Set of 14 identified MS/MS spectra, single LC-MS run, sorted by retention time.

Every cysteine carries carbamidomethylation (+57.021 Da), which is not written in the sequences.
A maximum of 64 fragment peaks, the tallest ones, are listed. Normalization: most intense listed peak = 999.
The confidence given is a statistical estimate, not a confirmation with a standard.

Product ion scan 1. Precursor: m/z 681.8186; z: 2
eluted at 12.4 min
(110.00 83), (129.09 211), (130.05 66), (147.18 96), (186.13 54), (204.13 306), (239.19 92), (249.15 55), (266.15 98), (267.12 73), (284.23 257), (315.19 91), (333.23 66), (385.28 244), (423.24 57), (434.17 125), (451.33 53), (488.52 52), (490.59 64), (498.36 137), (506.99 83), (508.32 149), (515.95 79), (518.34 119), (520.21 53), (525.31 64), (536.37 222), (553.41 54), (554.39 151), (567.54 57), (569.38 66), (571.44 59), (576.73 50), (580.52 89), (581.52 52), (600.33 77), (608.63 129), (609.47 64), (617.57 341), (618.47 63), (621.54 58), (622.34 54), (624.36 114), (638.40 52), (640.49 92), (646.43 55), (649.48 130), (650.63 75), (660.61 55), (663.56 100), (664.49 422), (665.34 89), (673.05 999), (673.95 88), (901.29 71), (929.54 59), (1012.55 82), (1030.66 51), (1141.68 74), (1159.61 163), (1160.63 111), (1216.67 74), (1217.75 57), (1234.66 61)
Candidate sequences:
1) EHERETFTEGK | 99%
Molecular formula: C57H87N17O22; Monoisotopic mass: 1361.6212 Da
Annotated peaks:
y1: 147.18
y2: 204.13
y3: 333.23
y4: 434.17
y10^2: 617.57
b7: 929.54
b8: 1030.66
b9: 1159.61
b9^2: 580.52
y1-18: 129.09
y2-18: 186.13
y3-18: 315.19
b2-18: 249.15
b8-18: 1012.55
b9-18: 1141.68
a2: 239.19
prec-18^2: 673.05
Imm-H: 110.00
b9 13C: 1160.63

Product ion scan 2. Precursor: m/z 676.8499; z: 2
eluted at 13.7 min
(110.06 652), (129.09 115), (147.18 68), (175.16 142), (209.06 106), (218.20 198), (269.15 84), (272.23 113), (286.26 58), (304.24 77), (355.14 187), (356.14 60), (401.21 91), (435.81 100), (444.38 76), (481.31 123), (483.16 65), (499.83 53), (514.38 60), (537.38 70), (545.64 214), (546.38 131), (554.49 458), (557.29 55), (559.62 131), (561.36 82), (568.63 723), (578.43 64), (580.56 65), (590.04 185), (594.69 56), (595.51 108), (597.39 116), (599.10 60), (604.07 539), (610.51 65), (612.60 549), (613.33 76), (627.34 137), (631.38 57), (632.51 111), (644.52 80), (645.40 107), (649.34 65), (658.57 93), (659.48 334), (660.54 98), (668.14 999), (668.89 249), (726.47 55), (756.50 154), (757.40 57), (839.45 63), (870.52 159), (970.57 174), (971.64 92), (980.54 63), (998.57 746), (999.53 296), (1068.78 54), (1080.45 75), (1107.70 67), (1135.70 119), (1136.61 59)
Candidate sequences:
1) ERDILENQHAK | 99%
Molecular formula: C56H93N19O20; Monoisotopic mass: 1351.6844 Da
Annotated peaks:
y1: 147.18
y2: 218.20
y3: 355.14
y5: 597.39
y6: 726.47
y7: 839.45
y10^2: 612.60
b2: 286.26
b3: 401.21
b4: 514.38
b5: 627.34
b6: 756.50
b7: 870.52
b7^2: 435.81
b8: 998.57
b8^2: 499.83
b9: 1135.70
b9^2: 568.63
b10^2: 604.07
y1-18: 129.09
b2-17: 269.15
b5-17: 610.51
b8-18: 980.54
a8: 970.57
a9: 1107.70
prec-18^2: 668.14
Imm-H: 110.06
y3 13C: 356.14
b6 13C: 757.40
b8 13C: 999.53
b9 13C: 1136.61

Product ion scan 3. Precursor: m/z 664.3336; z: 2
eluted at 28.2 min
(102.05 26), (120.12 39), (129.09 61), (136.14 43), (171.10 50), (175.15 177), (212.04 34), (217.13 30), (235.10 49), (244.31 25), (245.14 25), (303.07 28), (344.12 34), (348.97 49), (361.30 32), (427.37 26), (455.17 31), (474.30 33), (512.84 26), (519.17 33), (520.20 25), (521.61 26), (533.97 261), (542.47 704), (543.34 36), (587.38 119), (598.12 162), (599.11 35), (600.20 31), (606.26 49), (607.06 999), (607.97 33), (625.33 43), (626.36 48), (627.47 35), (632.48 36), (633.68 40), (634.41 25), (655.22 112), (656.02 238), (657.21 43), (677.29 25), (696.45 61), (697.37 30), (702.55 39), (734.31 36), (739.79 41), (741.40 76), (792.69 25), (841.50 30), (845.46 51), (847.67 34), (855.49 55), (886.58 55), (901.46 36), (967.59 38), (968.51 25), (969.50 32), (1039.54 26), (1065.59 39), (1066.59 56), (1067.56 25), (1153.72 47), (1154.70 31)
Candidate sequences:
1) DEPQRDLLGER | 99%
Molecular formula: C54H90N18O21; Monoisotopic mass: 1326.6528 Da
Annotated peaks:
y1: 175.15
y3: 361.30
y4: 474.30
y5: 587.38
y6: 702.55
y9^2: 542.47
y10^2: 607.06
b2: 245.14
b5: 626.36
b6: 741.40
b8: 967.59
b10: 1153.72
y3-17: 344.12
y7-17: 841.50
y9-18: 1065.59
y9-17: 1066.59
y10-18^2: 598.12
a2: 217.13
prec-18^2: 655.22
y9-17 13C: 1067.56
b10 13C: 1154.70

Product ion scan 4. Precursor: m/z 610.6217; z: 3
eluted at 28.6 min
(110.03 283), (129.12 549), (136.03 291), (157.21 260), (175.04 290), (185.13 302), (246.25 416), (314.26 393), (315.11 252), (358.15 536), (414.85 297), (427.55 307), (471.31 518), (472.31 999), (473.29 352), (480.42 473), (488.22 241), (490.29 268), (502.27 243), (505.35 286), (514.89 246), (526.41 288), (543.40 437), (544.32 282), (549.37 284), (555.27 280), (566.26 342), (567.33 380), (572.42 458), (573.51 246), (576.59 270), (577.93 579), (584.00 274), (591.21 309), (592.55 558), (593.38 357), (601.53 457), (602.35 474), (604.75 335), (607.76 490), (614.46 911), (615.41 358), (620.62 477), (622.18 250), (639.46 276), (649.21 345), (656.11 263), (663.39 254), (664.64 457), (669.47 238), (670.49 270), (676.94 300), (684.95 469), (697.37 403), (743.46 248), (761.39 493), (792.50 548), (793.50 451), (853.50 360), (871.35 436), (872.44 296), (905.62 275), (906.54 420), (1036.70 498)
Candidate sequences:
1) YGHITPDSPTM[Oxidation]AAPEAR | 99%
Molecular formula: C78H120N22O27S; Monoisotopic mass: 1828.8414 Da
Annotated peaks:
y1: 175.04
y2: 246.25
y4: 472.31
y5: 543.40
y6: 614.46
y7: 761.39
y9^2: 480.42
b3: 358.15
b4: 471.31
b5: 572.42
b6: 669.47
y1-18: 157.21
y7-18: 743.46
y10-18^2: 514.89
b10-18^2 or y5-17: 526.41
prec-18^3: 604.75
Imm-H: 110.03
y4 13C: 473.29
y6 13C: 615.41

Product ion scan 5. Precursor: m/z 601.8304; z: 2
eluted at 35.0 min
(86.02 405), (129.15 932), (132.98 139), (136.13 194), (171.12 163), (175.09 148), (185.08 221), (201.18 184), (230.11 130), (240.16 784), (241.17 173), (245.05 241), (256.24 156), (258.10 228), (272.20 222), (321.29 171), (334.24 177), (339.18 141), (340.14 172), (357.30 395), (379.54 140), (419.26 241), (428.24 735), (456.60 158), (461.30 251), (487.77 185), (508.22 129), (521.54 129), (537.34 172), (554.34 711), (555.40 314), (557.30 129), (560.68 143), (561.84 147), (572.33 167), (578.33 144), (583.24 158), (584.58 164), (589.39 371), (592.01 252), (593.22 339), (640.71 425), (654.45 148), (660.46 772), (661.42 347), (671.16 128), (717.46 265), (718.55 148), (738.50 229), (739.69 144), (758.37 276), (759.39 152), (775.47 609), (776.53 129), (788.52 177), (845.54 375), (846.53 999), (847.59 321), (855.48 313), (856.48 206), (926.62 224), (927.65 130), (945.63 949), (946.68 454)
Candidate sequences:
1) EKVADAGLFPR | 99%
Molecular formula: C54H87N15O16; Monoisotopic mass: 1201.6455 Da
Annotated peaks:
y1: 175.09
y2: 272.20
y3: 419.26
y5: 589.39
y6: 660.46
y7: 775.47
y8: 846.53
y9: 945.63
y10^2: 537.34
b2: 258.10
b3: 357.30
b4: 428.24
y5-17: 572.33
b2-18: 240.16
b3-18: 339.18
b7-17: 654.45
prec-18^2: 593.22
Imm-L/I: 86.02
y6 13C: 661.42
y7 13C: 776.53
y8 13C: 847.59
y9 13C: 946.68

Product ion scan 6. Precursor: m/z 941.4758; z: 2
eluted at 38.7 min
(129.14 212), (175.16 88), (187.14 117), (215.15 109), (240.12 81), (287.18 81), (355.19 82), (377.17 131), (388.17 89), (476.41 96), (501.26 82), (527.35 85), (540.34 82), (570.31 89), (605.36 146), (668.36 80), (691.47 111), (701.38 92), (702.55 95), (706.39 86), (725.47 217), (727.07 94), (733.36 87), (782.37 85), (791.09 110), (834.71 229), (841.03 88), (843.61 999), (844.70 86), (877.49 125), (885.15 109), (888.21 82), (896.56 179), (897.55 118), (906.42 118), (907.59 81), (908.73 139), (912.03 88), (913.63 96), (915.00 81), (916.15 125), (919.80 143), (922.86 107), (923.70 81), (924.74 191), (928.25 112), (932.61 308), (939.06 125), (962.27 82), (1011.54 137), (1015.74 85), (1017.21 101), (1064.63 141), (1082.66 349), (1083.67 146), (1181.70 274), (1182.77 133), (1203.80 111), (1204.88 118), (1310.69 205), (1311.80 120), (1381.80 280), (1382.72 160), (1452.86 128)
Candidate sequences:
1) LTSQAAEVADYKEVTEK | 99%
Molecular formula: C81H132N20O31; Monoisotopic mass: 1880.9367 Da
Annotated peaks:
y3: 377.17
y4: 476.41
y5: 605.36
y6: 733.36
y7: 896.56
y8: 1011.54
y9: 1082.66
y10: 1181.70
y11: 1310.69
y12: 1381.80
y12^2: 691.47
y13: 1452.86
y13^2: 727.07
y14^2: 791.09
y15^2: 834.71
y16^2: 885.15
b2: 215.15
b5: 501.26
b7: 701.38
y1-18: 129.14
y9-18: 1064.63
a2: 187.14
a9: 843.61
prec-18^2: 932.61
y7 13C: 897.55
y9 13C: 1083.67
y10 13C: 1182.77
y11 13C: 1311.80
y12 13C: 1382.72

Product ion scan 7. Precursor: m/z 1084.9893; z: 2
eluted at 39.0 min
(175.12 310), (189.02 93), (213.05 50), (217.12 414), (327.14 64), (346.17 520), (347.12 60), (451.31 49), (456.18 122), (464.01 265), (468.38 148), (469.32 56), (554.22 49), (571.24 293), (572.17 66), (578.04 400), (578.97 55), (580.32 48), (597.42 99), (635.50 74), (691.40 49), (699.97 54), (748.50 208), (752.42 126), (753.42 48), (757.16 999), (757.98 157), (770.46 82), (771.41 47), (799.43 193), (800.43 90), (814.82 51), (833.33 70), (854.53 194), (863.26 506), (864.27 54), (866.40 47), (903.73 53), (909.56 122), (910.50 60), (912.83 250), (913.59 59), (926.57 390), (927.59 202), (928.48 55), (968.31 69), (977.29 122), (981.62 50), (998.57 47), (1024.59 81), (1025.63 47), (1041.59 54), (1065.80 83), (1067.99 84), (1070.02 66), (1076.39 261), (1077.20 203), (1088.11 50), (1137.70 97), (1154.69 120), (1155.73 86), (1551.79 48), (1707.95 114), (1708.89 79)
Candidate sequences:
1) SEEVPDNEDIDSLEEHRR | 99%
Molecular formula: C87H137N27O38; Monoisotopic mass: 2167.9618 Da
Annotated peaks:
y1: 175.12
y3: 468.38
y4: 597.42
y7: 926.57
y8: 1041.59
y9: 1154.69
y9^2: 578.04
y10^2: 635.50
y11^2: 699.97
y12^2: 757.16
y14^2: 863.26
y15^2: 912.83
y16^2: 977.29
b2: 217.12
b3: 346.17
b7: 771.41
y3-17: 451.31
y4-17: 580.32
y7-17: 909.56
y8-17: 1024.59
y9-17: 1137.70
a2: 189.02
prec-18^2: 1076.39
y3 13C: 469.32
y7-17 13C: 910.50
y7 13C: 927.59
y8-17 13C: 1025.63
y9 13C: 1155.73

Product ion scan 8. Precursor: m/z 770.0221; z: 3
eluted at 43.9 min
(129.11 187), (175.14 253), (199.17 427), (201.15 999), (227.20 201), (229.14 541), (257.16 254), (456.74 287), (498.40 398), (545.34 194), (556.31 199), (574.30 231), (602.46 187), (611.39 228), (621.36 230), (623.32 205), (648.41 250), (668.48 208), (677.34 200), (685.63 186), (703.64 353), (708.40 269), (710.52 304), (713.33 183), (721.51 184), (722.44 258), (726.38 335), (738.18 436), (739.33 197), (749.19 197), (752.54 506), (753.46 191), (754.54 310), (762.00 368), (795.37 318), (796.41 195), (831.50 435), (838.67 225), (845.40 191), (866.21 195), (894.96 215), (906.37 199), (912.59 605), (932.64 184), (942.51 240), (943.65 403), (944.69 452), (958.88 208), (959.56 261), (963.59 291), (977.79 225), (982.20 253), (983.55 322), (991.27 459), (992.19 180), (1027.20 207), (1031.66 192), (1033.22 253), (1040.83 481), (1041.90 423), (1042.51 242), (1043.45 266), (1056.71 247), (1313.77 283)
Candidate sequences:
1) DIVSEQEHGGTQQM[Oxidation]ELATYR | 90%
Molecular formula: C95H150N28O37S; Monoisotopic mass: 2307.0437 Da
Annotated peaks:
y1: 175.14
y5: 623.32
y6: 752.54
y11: 1313.77
y13^2: 754.54
y17^2: 991.27
y18^2: 1040.83
b2: 229.14
b9^2: 498.40
y11-18^2: 648.41
y17-18^2: 982.20
y18-18^2: 1031.66
a2: 201.15
y6 13C: 753.46

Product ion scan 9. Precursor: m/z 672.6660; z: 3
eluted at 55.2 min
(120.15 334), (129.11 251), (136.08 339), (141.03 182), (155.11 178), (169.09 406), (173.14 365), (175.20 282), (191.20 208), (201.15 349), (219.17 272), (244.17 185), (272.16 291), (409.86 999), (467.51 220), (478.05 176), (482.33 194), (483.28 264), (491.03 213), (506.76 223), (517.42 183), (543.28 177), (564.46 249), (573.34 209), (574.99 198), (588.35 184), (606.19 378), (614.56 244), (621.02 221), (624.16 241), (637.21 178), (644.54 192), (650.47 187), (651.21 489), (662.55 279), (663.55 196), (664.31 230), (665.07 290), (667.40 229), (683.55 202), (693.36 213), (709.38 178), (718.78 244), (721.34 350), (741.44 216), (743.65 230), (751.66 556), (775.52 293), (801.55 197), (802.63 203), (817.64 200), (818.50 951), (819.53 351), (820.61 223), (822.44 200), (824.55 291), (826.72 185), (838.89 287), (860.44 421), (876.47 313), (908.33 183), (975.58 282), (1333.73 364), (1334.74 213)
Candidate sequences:
1) EAPAVSKPSPSFPGWDSTR | 99%
Molecular formula: C90H134N24O29; Monoisotopic mass: 2014.9749 Da
Annotated peaks:
y1: 175.20
y5: 664.31
y6: 721.34
y7: 818.50
y7^2: 409.86
y12: 1333.73
y12^2: 667.40
y15^2: 824.55
y17^3: 606.19
b2: 201.15
b7: 683.55
a2: 173.14
Imm-F: 120.15
y7 13C: 819.53
y12 13C: 1334.74

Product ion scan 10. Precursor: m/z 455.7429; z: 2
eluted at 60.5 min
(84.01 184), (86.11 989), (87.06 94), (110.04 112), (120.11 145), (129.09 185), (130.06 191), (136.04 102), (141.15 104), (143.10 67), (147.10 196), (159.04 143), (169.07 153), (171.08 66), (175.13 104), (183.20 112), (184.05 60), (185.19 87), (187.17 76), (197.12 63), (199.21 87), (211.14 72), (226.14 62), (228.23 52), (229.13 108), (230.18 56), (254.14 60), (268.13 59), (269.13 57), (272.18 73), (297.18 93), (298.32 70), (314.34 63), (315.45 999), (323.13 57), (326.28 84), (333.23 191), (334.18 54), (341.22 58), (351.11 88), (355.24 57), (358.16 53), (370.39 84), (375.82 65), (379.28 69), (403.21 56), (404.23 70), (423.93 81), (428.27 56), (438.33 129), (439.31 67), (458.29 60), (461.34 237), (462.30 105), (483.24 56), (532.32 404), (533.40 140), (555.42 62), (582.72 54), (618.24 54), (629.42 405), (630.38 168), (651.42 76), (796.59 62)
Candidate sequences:
1) [Gln->pyro-Glu]-QGLPAGAWK | 99%
Molecular formula: C43H63N11O11; Monoisotopic mass: 909.4709 Da
Annotated peaks:
y1: 147.10
y2: 333.23
y3: 404.23
y4: 461.34
y5: 532.32
y6: 629.42
y6^2: 315.45
b2: 169.07
b4: 379.28
y1-18: 129.09
y1-17: 130.06
a1: 84.01
a2: 141.15
a3: 254.14
Imm-L/I: 86.11
Imm-W: 159.04
y5 13C: 533.40
y6 13C: 630.38

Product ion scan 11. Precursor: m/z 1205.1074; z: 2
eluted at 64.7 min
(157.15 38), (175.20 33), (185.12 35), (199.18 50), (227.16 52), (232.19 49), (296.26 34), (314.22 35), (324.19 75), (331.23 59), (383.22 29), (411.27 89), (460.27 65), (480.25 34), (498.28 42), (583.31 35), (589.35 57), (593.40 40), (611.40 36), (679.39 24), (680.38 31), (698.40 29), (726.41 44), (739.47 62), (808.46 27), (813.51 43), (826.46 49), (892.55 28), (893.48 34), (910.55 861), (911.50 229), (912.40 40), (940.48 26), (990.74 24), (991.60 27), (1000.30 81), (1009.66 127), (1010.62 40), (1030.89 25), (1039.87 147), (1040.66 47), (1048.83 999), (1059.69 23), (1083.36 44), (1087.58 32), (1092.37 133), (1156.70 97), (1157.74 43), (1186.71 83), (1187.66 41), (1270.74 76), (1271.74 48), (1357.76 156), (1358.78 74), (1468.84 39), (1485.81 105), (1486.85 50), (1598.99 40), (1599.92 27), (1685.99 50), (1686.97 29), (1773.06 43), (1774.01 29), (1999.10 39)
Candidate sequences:
1) LISPPESSLQSNFVPSHEEVGR | 99%
Molecular formula: C105H165N29O36; Monoisotopic mass: 2408.1972 Da
Annotated peaks:
y1: 175.20
y2: 232.19
y3: 331.23
y4: 460.27
y5: 589.35
y6: 726.41
y7: 813.51
y8: 910.55
y9: 1009.66
y10: 1156.70
y11: 1270.74
y12: 1357.76
y12^2: 679.39
y13: 1485.81
y14: 1598.99
y15: 1685.99
y16: 1773.06
y18: 1999.10
y18^2: 1000.30
y19^2: 1048.83
y20^2: 1092.37
b2: 227.16
b4: 411.27
y1-18: 157.15
y8-18: 892.55
y8-17: 893.48
y9-18: 991.60
y13-17: 1468.84
b3-18: 296.26
a2: 199.18
y19-18^2 or b19^2: 1039.87
y8 13C: 911.50
y9 13C: 1010.62
y10 13C: 1157.74
y11 13C: 1271.74
y12 13C: 1358.78
y13 13C: 1486.85
y14 13C: 1599.92
y15 13C: 1686.97
y16 13C: 1774.01

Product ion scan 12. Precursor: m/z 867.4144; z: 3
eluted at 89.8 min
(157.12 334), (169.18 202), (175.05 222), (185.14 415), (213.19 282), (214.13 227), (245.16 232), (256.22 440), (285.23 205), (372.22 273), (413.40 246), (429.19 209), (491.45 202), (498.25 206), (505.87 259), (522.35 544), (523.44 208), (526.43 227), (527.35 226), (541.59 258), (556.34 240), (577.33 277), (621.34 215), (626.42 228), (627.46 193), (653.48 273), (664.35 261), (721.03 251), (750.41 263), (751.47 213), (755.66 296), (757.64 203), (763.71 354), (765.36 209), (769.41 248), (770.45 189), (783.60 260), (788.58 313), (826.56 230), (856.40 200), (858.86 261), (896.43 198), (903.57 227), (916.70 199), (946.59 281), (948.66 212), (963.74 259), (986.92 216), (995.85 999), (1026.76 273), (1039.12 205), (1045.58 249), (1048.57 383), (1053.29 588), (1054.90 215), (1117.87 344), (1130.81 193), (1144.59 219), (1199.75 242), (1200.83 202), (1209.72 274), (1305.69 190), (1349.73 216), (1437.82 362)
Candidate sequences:
1) AAAAAEAAGAALAAAVEATGAQEEEEEK | 90%
Molecular formula: C107H174N30O45; Monoisotopic mass: 2599.2249 Da
Annotated peaks:
y9: 1048.57
y12: 1349.73
b4: 285.23
b7: 556.34
b11: 826.56
b14^2: 541.59
b16^2: 626.42

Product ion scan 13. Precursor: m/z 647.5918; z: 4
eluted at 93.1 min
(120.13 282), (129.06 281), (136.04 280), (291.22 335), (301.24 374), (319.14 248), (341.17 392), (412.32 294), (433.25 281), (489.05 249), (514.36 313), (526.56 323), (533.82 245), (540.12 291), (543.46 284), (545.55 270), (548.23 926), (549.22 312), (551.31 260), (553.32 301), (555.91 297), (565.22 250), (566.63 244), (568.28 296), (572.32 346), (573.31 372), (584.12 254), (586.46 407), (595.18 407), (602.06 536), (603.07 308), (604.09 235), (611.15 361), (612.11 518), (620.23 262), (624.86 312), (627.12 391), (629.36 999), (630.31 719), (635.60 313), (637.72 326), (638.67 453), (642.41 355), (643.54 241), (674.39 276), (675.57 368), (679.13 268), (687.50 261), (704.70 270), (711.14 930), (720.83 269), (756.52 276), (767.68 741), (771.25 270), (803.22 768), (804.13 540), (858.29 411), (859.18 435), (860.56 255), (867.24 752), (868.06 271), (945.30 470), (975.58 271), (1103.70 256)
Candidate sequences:
1) EASAVQLGVQAIAM[Oxidation]VQDSVELREK | 99%
Molecular formula: C109H187N31O39S; Monoisotopic mass: 2586.3323 Da
Annotated peaks:
y4: 545.55
y5: 674.39
y7: 860.56
y8: 975.58
y9: 1103.70
y10^2: 602.06
y11^2: 675.57
y12^2: 711.14
y14^2: 803.22
y15^2: 867.24
y17^2: 945.30
b6: 586.46
b13^2: 620.23
y1-18: 129.06
b6-18: 568.28
b8 or y6-17: 756.52
y13^2 or y21^3: 767.68

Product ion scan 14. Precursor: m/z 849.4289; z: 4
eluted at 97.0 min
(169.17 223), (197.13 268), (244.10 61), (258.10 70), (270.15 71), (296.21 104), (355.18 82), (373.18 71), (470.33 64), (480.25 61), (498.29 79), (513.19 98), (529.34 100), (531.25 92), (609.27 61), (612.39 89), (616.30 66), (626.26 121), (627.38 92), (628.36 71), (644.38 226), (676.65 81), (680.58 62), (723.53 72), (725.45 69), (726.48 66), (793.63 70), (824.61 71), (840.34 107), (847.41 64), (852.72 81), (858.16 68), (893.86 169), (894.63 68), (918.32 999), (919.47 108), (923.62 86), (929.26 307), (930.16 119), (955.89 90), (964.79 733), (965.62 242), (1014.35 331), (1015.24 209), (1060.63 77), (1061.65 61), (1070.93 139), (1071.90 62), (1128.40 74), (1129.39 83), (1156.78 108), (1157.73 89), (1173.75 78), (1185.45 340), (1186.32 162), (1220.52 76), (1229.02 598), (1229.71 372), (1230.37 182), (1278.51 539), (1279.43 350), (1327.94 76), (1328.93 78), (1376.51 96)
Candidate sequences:
1) GTEQDLPVVSGGDLVAAAEFHQLHSLCFLQR | 99%
Molecular formula: C149H232N42O47S; Monoisotopic mass: 3393.6776 Da
Annotated peaks:
y7: 923.62
y8: 1060.63
y9: 1173.75
y12^2: 793.63
y13^2: 858.16
y15^2: 929.26
y16^2: 964.79
y17^2: 1014.35
y17^3: 676.65
y18^2: 1070.93
y19^2: 1128.40
y20^2: 1156.78
y21^2: 1185.45
y22^2: 1229.02
y23^2: 1278.51
y23^3: 852.72
y25^2: 1376.51
b5: 531.25
b6: 644.38
b8: 840.34
b3-18: 270.15
b5-18: 513.19
b6-18: 626.26
b15-18^2: 725.45
a6: 616.30
y8 13C: 1061.65

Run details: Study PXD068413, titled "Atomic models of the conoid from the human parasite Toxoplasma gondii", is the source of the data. Organism of origin: Toxoplasma gondii. Digested with trypsin. Mass spectrometer: Orbitrap Eclipse. Expect fragment mass errors of up to 0.5 m/z.